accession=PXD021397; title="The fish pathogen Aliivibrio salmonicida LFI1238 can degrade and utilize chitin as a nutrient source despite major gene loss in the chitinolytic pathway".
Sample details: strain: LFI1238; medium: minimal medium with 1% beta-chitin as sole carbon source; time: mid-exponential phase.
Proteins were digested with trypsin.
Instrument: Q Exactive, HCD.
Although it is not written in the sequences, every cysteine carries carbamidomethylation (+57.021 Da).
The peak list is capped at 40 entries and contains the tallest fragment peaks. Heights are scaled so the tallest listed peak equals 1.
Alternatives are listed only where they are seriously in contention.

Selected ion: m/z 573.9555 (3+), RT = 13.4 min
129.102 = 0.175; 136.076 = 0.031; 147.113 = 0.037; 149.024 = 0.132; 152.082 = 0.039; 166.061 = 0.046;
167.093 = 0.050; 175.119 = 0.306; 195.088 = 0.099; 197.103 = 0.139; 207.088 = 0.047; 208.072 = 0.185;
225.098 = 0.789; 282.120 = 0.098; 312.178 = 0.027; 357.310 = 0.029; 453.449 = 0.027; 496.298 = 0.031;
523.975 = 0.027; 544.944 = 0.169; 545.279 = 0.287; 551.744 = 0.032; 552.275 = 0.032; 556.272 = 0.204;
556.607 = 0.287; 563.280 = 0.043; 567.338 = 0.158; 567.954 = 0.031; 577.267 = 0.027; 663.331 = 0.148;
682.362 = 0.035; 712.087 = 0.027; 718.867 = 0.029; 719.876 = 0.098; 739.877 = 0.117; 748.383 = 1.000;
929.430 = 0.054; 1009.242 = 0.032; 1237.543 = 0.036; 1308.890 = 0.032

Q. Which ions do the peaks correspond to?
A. 167.093 (internal-HG-CO), 175.119 (y1), 195.088 (internal-HG), 197.103 (a2), 207.088 (b2-H2O), 225.098 (b2), 282.120 (b3), 312.178 (y2), 496.298 (y4), 544.944 (y14^3), 545.279 (y14^3 iso1), 567.338 (y5), 567.954 (precursor-H2O^3), 577.267 (b10^2), 663.331 (y11^2), 682.362 (y6), 719.876 (y12^2), 739.877 (y13-NH3^2), 748.383 (y13^2)

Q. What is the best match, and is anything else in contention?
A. SHGITREEQDALAHR (99%)